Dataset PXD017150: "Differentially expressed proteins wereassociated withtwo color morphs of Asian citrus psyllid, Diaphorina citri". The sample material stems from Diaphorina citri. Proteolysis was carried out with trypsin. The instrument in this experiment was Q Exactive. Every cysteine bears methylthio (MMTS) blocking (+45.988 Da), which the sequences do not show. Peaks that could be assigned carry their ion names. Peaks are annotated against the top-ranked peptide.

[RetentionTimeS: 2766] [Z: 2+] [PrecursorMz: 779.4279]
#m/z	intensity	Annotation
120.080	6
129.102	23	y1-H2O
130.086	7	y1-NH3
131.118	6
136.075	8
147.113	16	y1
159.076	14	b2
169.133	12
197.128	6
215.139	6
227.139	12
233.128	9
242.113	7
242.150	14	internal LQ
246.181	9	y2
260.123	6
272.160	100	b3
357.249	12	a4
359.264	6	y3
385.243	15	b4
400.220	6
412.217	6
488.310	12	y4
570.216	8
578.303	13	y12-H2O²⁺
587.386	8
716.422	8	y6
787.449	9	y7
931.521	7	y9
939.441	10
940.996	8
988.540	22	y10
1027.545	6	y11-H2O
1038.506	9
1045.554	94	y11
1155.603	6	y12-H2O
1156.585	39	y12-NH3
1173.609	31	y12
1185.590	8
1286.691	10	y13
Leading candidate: TGLLQGGGSAEVELVK (99%)
Monoisotopic mass: 1556.8410 Da
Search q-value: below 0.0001
Neutral mass: 1556.841 Da
Order taken from the database: T1-G2, G8-S9, E11-V12